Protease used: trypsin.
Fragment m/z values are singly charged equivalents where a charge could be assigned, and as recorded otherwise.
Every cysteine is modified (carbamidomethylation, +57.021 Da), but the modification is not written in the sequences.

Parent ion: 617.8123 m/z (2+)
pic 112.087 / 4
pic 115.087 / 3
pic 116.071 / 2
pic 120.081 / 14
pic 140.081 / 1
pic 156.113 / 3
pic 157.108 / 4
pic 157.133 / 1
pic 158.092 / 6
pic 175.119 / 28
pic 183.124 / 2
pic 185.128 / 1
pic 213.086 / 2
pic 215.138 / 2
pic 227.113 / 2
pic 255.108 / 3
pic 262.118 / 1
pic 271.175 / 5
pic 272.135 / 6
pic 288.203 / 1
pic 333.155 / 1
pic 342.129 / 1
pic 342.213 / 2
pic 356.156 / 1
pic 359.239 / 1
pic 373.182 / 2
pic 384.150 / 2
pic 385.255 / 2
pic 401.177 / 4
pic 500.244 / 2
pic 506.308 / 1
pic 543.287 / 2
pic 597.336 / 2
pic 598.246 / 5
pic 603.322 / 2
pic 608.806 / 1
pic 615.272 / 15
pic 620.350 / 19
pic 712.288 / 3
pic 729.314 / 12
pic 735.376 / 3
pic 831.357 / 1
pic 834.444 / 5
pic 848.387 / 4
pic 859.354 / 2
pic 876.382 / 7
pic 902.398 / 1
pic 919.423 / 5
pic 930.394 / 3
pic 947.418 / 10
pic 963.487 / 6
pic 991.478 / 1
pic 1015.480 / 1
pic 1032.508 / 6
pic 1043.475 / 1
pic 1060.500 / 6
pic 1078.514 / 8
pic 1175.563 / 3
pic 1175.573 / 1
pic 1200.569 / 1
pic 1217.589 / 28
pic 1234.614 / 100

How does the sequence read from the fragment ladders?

Precursor record: m/z 617.8123 | charge 2+ | neutral mass 1233.610 Da.

Series: y; read from: C-terminus; start: water plus a proton (19.018):
y1 175.119: +156.101 = R
y2 288.203: +113.084 = L/I
y3 359.239: +71.036 = A
y4 506.308: +147.069 = F
y5 620.350: +114.042 = N
y6 735.376: +115.026 = D
y7 834.444: +99.068 = V
y8 963.487: +129.043 = E
y9 1078.514: +115.027 = D
Step from the last y ion to MH+: 156.10 = R

b series (read from the N-terminus; start 1.007, a proton):
b2 272.135: +271.128 = a gap (could be D + R, in either order)
b3 401.177: +129.042 = E
b4 500.244: +99.067 = V
b5 615.272: +115.028 = D
b6 729.314: +114.042 = N
b7 876.382: +147.068 = F
b8 947.418: +71.036 = A
b9 1060.500: +113.082 = L/I
How far from the last b ion to MH+ minus water? 156.11 = R

It matches RDEVDNFALR, which is 1233.610 Da by calculation. These steps cannot tell L from I.

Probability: 99%
Fragment matches:
| m/z | ion |
|---|---|
| 112.087 | imm. R-NH3 |
| 120.081 | imm. F |
| 157.108 | y1-H2O |
| 157.133 | internal AL-CO |
| 158.092 | y1-NH3 |
| 175.119 | y1 |
| 185.128 | internal AL |
| 255.108 | b2-NH3 |
| 262.118 | internal NF |
| 271.175 | y2-NH3 |
| 272.135 | b2 |
| 288.203 | y2 |
| 333.155 | internal NFA |
| 342.213 | y3-NH3 |
| 356.156 | b6-H2O++ |
| 359.239 | y3 |
| 373.182 | a3 |
| 384.150 | b3-NH3 |
| 401.177 | b3 |
| 500.244 | b4 |
| 506.308 | y4 |
| 598.246 | b5-NH3 |
| 603.322 | y5-NH3 |
| 608.806 | p-H2O++ |
| 615.272 | b5 |
| 620.350 | y5 |
| 712.288 | b6-NH3 |
| 729.314 | b6 |
| 735.376 | y6 |
| 834.444 | y7 |
| 848.387 | a7 |
| 859.354 | b7-NH3 |
| 876.382 | b7 |
| 919.423 | a8 |
| 930.394 | b8-NH3 |
| 947.418 | b8 |
| 963.487 | y8 |
| 1032.508 | a9 |
| 1043.475 | b9-NH3 |
| 1060.500 | b9 |
| 1078.514 | y9 |
| 1234.614 | p |